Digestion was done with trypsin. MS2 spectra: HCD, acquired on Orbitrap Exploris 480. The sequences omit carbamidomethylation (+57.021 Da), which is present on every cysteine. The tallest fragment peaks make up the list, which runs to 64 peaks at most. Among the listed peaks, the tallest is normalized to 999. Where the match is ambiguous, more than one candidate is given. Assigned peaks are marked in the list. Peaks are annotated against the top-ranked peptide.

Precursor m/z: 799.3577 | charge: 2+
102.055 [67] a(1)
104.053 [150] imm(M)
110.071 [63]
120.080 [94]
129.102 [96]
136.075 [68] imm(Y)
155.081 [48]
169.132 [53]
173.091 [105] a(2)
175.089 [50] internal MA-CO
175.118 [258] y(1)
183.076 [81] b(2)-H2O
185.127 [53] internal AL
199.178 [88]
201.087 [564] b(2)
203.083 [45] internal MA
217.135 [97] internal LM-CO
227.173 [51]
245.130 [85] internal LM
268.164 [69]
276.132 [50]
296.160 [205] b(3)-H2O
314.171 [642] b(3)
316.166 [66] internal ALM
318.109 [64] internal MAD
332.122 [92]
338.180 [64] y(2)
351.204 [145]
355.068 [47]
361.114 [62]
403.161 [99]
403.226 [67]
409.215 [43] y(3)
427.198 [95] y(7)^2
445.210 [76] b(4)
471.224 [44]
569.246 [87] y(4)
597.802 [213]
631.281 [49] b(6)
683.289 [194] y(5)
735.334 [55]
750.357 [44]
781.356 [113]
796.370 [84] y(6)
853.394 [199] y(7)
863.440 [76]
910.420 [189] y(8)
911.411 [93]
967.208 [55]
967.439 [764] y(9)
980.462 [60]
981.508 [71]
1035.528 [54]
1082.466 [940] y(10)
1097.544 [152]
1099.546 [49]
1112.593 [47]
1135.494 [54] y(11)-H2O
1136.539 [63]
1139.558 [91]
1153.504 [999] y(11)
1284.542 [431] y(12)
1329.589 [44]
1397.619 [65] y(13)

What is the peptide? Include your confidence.
EALMADGGGLNCAYR (0.99)

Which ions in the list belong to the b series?
b2, b3, b4 and b6.

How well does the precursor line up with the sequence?
The calculated value is m/z 799.3585, and the resulting error is -1.0 ppm.

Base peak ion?
The ion y(11) gives the peak at m/z 1153.504; it corresponds to the last 11 residues (ADGGGLNCAYR), charge 1+.

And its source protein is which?
Bifunctional uridylyltransferase/uridylyl-removing enzyme (glnD, Q9RAE4, Rhizobium leguminosarum), residues 54 to 68 (other genes whose proteins hold it: 2).